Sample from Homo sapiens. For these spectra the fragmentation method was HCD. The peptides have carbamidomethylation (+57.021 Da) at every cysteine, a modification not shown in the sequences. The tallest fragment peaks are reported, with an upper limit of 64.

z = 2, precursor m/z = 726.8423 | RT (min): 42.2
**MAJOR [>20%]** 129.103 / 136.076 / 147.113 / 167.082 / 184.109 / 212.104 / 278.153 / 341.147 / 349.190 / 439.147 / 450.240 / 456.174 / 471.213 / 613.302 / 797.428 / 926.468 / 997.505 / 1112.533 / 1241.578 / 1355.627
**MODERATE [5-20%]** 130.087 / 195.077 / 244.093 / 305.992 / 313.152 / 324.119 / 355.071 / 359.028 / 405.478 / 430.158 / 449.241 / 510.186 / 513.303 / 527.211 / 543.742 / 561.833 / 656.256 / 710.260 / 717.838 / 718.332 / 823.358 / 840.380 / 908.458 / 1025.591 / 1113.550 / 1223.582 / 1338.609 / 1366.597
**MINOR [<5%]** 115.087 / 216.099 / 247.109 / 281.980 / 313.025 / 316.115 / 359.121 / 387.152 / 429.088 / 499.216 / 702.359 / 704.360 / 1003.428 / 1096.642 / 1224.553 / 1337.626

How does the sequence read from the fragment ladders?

The precursor m/z of 726.8423 at charge 2+ translates to a neutral mass of 1451.670 Da.

y series, reading in from the C-terminus, initial value water plus a proton (19.018):
y1 147.113: +128.095 = K
y2 278.153: +131.040 = M
y3 349.190: +71.037 = A
y4 450.240: +101.050 = T
y5 613.302: +163.062 = Y
y7 797.428: +184.126 = possibly A + L/I
y8 926.468: +129.040 = E
y9 997.505: +71.037 = A
y10 1112.533: +115.028 = D
y11 1241.578: +129.045 = maybe E
y12 1355.627: +114.049 = N
MH+ - last y ion: 97.05 = P

Reading the b ions from the N-terminus, with a proton (1.007) as the start:
b2 212.104: +211.097 = possibly N + P
b3 341.147: +129.043 = maybe E
b4 456.174: +115.027 = D
b5 527.211: +71.037 = A
b6 656.256: +129.045 = E
b8 840.380: +184.124 = possibly A + L/I

Combined: PN<129.043>DAE<184.124>YTAMK. These steps give only the mass of each gap.

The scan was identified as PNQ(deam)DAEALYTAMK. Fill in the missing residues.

Gap 129.043 -> Q(deam) (129.043)
Gap 184.124 -> AL (184.121)
The whole peptide comes to 1451.660 Da, against 1451.670 measured.

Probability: 99%
Annotation:
- 129.10: y1-H2O
- 130.09: y1-NH3
- 136.08: immonium Y
- 147.11: y1
- 184.11: a2
- 195.08: b2-NH3
- 212.10: b2
- 216.10: int NQ(deam)-CO
- 244.09: int NQ(deam)
- 278.15: y2
- 313.15: a3
- 316.12: int Q(deam)DA
- 324.12: b3-NH3
- 341.15: b3
- 349.19: y3
- 359.12: int NQ(deam)D
- 387.15: int DAEA
- 430.16: int NQ(deam)DA
- 439.15: b4-NH3
- 449.24: int ALYT
- 450.24: y4
- 456.17: b4
- 499.22: a5
- 510.19: b5-NH3
- 527.21: b5
- 613.30: y5
- 656.26: b6
- 710.26: b7-NH3
- 717.84: parent-H2O 2+
- 718.33: parent-NH3 2+
- 797.43: y7
- 840.38: b8
- 908.46: y8-H2O
- 926.47: y8
- 997.51: y9
- 1112.53: y10
- 1224.55: y11-NH3
- 1241.58: y11
- 1355.63: y12